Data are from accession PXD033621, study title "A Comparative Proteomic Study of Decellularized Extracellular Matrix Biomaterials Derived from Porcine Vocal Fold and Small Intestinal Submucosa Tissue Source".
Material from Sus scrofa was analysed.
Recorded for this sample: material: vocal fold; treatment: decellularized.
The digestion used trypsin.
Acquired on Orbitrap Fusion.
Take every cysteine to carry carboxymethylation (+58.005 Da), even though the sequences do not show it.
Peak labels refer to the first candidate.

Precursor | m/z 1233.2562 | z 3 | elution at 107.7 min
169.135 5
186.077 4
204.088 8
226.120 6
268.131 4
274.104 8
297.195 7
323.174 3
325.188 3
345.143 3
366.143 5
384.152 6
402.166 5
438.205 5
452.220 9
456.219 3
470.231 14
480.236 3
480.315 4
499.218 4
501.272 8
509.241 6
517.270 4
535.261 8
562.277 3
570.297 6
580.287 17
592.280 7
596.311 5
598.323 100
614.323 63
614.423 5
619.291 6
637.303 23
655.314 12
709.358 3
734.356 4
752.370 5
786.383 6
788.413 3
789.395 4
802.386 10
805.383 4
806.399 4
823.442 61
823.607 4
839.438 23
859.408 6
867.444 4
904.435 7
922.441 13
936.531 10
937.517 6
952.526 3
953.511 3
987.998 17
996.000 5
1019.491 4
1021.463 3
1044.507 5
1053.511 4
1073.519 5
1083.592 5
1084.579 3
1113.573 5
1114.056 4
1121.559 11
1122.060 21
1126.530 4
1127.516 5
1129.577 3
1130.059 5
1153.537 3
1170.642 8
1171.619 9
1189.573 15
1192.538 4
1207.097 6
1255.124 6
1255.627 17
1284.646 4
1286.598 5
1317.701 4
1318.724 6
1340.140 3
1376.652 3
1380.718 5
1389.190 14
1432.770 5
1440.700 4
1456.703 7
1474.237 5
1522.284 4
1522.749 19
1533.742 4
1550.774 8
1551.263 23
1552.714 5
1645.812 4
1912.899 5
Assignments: 501.272: y4; 598.323: y5; 823.442: y7; 936.531: y8; 1083.592: y9; 1170.642: y10; 1317.701: y11; 987.998: y18++; 1121.559: y21++; 1255.124: y24++; 1340.140: y26++; 1550.774: y31++; 274.104: b3; 345.143: b4; 402.166: b5; 499.218: b6; 655.314: b8; 752.370: b9; 922.441: b11; 1019.491: b12; 1189.573: b14; 1286.598: b15; 1456.703: b17; 709.358: y6-NH3; 806.399: y7-NH3; 384.152: b5-H2O; 580.287: b7-H2O; 637.303: b8-H2O; 734.356: b9-H2O; 904.435: b11-H2O; 226.120: internal AGP; 268.131: internal GPP[Oxidation]; 323.174: internal PQP; 325.188: internal AGPV; 438.205: internal P[Oxidation]GPP[Oxidation]G; 452.220: internal PPQE; 509.241: internal P[Oxidation]GPPSG; 535.261: internal PP[Oxidation]GPP[Oxidation]G; 1122.060: y21++ isotope; 1255.627: y24++ isotope; 1551.263: y31++ isotope
Best hit: TGDAGPVGPP[Oxidation]GPP[Oxidation]GPP[Oxidation]GPP[Oxidation]GPPSGGFDFSFLPQPPQEK - 0.35
Precursor neutral mass: 3696.747 Da